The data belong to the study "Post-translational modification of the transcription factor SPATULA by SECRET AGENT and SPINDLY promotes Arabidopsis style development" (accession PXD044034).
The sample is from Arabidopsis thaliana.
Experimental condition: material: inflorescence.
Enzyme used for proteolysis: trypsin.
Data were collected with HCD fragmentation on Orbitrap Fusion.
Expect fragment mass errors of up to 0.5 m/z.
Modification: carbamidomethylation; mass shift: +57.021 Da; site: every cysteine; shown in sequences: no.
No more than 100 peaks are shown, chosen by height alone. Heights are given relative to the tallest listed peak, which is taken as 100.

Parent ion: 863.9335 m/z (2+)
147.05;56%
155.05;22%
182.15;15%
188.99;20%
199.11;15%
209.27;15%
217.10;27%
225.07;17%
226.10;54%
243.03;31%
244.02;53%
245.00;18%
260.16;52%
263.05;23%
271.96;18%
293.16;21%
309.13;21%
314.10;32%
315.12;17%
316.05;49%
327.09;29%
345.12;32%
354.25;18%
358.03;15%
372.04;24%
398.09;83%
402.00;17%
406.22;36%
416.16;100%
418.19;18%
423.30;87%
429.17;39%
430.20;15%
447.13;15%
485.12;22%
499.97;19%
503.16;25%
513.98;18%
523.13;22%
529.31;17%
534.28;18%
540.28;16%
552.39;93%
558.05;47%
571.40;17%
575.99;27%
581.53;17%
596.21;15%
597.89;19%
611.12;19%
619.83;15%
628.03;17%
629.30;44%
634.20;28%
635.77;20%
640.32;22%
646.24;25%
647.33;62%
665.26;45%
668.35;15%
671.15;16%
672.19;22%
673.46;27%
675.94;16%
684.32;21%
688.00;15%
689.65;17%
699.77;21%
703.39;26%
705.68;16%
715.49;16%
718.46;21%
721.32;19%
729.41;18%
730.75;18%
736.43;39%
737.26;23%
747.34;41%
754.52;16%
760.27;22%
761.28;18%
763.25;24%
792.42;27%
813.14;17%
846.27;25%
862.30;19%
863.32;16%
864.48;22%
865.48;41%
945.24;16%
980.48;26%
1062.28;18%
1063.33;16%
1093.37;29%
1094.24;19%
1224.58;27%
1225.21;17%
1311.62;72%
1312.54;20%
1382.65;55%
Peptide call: TDKASMLDEAIEYLK (99%)
Chemical formula: C75H123N17O27S | Precursor error: +1.7 ppm | Intensity explained: 42% | Backbone bonds with an ion: 12 of 14 | Residues the ladder does not order: T1-D2, D8-E9
Fragment annotation:
| m/z | ion |
|---|---|
| 147.05 | y1 |
| 188.99 | a2 |
| 199.11 | b2-H2O |
| 217.10 | b2 |
| 260.16 | y2 |
| 327.09 | b3-H2O |
| 345.12 | b3 |
| 398.09 | b4-H2O |
| 406.22 | y3-NH3 |
| 416.16 | b4 |
| 423.30 | y3 |
| 485.12 | b5-H2O |
| 503.16 | b5 |
| 534.28 | y4-H2O |
| 552.39 | y4 |
| 634.20 | b6 |
| 647.33 | y5-H2O or y11-H2O 2+ |
| 665.26 | y5 |
| 729.41 | b7-H2O |
| 736.43 | y6 |
| 737.26 | y6 isotope |
| 747.34 | b7 |
| 980.48 | y8 |
| 1224.58 | y10 |
| 1311.62 | y11 |
| 1312.54 | y11 isotope |
| 1382.65 | y12 |